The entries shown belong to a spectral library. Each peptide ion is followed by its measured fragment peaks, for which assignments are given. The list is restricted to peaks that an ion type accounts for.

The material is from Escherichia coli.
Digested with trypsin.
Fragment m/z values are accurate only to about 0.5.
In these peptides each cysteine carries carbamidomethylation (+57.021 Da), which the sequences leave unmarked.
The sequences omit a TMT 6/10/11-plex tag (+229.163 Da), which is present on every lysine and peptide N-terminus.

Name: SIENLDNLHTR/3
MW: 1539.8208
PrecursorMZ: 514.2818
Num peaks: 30
175.2 8 y1
207.2 9 y3(2+)
263.7 5 y4(2+)
276.2 29 y2
317.2 6 b1
320.8 20 y5(2+)
378.3 12 y6(2+)
413.3 77 y3
414.3 19 y3 iso1
430.4 44 b2
434.9 24 y7(2+)
526.5 29 y4
559.4 45 b3
565.0 23 b8(2+)
633.4 17 b9(2+)
640.4 44 y5
673.4 100 b4
674.5 17 b4 iso1
683.8 20 b10(2+)
738.4 9 y6-17
755.4 57 y6
756.4 12 y6 iso1
786.5 12 b5
868.5 7 y7
869.6 3 y7 iso1
901.6 19 b6
902.5 4 b6 iso1
998.5 5 b7-17
1015.6 14 b7
1128.6 8 b8
Est. probability: 99%